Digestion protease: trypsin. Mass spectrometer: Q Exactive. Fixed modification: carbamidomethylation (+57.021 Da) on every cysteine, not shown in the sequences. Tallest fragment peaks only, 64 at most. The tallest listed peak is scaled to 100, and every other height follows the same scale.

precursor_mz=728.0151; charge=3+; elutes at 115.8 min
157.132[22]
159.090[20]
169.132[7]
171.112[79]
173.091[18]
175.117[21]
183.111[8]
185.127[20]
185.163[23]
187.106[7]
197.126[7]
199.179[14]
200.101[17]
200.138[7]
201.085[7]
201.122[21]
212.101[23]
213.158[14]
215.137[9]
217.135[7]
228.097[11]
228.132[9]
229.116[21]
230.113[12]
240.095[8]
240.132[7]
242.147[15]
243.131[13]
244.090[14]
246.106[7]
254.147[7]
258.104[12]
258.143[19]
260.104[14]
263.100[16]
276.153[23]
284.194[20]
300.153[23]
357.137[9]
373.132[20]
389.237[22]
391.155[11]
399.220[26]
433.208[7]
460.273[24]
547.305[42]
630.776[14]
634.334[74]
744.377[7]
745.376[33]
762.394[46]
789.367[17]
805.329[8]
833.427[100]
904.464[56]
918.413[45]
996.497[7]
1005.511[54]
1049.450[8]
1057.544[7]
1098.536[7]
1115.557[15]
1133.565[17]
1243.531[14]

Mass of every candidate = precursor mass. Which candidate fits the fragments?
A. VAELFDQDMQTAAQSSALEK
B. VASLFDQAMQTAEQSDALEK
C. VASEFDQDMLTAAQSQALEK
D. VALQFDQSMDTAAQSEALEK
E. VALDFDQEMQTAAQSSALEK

E (VALDFDQEMQTAAQSSALEK). b and y ions matched: 14 for A, 5 for B, 5 for C, 5 for D and 16 for E.

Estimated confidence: near certain
Assigned peaks: 833.427 [y8], 171.112 [b2], 634.334 [y6], 904.464 [y9], 1005.511 [y10], 762.394 [y7], 918.413 [b8], 547.305 [y5], 399.220 [b4], 460.273 [y4], 212.101 [int QT-H2O], 300.153 [int ALD], 276.153 [y2], 389.237 [y3], 157.132 [int AL-CO], 201.122 [int LD-CO], 229.116 [int LD], 185.127 [int AL], 373.132 [int DQE], 284.194 [b3], 258.143 [y2-H2O], 173.091 [int TA], 1133.565 [y11], 789.367 [b7], 200.101 [int AQ], 263.100 [int DF], 1115.557 [y11-H2O], 260.104 [int MQ], 244.090 [int DQ], 243.131 [int LE], 258.104 [int QE], 230.113 [int QT], 228.097 [int SSA-H2O], 391.155 [int FDQ], 215.137 [int LE-CO], 1049.450 [b9], 240.095 [int QE-H2O], 744.377 [y7-H2O], 246.106 [int SSA]